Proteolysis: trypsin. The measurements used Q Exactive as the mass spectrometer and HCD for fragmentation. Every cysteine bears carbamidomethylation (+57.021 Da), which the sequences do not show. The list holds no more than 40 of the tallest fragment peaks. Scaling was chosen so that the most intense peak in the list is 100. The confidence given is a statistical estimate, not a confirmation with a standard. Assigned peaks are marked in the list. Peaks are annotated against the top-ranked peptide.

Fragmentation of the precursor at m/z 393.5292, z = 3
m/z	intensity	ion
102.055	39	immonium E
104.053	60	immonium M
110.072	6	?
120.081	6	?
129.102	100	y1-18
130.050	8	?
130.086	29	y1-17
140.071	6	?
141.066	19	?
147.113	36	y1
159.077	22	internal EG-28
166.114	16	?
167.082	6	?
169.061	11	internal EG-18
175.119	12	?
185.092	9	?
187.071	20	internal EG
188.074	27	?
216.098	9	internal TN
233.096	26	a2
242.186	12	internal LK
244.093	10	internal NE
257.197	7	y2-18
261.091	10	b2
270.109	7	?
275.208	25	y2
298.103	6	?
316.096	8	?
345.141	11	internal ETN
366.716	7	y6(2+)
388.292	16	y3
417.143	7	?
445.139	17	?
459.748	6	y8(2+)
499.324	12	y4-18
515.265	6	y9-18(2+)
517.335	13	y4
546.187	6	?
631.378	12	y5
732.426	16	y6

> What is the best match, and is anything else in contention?
#1 MEGETNELKK [near certain, 99%]